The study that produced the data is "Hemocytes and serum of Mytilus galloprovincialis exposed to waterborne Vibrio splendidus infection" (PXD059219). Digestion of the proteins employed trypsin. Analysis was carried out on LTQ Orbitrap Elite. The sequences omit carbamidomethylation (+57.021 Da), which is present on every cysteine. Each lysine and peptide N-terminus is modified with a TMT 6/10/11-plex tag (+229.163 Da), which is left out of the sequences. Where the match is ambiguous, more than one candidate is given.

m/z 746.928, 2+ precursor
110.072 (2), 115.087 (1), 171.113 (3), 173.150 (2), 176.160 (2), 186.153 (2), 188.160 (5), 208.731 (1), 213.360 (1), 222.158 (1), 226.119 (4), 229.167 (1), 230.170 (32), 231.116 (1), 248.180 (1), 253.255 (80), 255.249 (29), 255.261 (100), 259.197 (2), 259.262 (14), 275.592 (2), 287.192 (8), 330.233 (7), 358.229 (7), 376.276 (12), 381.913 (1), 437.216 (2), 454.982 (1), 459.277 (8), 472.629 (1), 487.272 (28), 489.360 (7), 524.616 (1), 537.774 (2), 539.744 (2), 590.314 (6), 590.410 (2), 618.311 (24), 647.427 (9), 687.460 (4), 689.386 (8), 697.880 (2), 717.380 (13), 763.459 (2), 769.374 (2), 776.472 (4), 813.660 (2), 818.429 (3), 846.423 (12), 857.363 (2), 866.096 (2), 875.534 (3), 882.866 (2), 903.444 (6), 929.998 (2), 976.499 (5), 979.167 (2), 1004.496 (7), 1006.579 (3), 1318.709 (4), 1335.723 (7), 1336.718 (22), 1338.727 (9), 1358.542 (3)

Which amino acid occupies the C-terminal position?
It is lysine (K).

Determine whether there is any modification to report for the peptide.
No modification to report.

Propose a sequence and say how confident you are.
GAEMVEGTLK
Confidence in the match: very strong, 99%

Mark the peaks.
- 230.17: tag ion
- 259.20: a1
- 287.19: b1
- 330.23: a2
- 358.23: b2
- 376.28: y1
- 459.28: a3
- 487.27: b3
- 489.36: y2
- 590.31: a4
- 590.41: y3
- 618.31: b4
- 647.43: y4
- 689.39: a5
- 717.38: b5
- 776.47: y5
- 818.43: a6
- 846.42: b6
- 875.53: y6
- 903.44: b7
- 976.50: a8
- 1004.50: b8
- 1006.58: y7

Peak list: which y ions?
y1, y2, y3, y4, y5, y6 and y7.

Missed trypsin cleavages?
None were missed.